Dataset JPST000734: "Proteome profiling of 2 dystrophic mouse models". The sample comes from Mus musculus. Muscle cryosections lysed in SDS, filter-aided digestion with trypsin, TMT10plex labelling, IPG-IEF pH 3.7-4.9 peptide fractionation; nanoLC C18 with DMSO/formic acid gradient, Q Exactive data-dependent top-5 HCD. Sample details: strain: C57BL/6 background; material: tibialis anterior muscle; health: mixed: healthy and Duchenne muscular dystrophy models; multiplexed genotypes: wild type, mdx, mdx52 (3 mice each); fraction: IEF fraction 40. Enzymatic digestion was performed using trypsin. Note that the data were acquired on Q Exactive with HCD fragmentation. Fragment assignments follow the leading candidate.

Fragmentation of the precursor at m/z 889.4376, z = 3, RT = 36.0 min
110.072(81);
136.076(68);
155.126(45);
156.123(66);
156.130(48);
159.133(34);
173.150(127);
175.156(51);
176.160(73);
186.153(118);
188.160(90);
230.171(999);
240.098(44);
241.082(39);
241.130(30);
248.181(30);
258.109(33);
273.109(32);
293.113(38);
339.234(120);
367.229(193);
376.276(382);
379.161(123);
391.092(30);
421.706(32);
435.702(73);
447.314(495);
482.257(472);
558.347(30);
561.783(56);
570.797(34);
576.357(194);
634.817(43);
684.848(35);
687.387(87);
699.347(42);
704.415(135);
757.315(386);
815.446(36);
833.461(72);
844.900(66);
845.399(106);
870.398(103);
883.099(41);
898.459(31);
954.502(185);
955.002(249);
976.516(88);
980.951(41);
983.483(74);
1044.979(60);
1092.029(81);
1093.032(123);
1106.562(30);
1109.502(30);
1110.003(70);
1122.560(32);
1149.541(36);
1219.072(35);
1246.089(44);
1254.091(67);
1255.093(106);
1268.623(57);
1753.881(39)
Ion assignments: immonium H = 110.072 | immonium Y = 136.076 | whole tag = 230.171 | a1 = 339.234 | b1 = 367.229 | y1 = 376.276 | b4^2 = 379.161 | int. DC[Carbamidomethyl]D = 391.092 | b5^2 = 435.702 | b2 = 482.257 | b7-17^2 = 561.783 | b8^2 = 634.817 | b4 = 757.315 | b11^2 = 844.900 | b11^2 13C = 845.399 | b5 = 870.398 | b6 = 983.483 | b7-17 = 1122.560 | b8 = 1268.623
Peptide: [TMT6plex]-HDC[Carbamidomethyl]DLLREQYEEEQESK[TMT6plex] (prob. 90%)
Mods: a TMT 6/10/11-plex tag on the N-terminus, carbamidomethylation on C3 and a TMT 6/10/11-plex tag on K17 | Molecular formula: C106[13C]8H178N28[15N]2O41S | Calculated monoisotopic mass: 2665.2696 Da | Bonds covered: 8 of 16 | Protein match: Myosin-2 (Myh2, G3UW82) | Position in protein: 1345-1361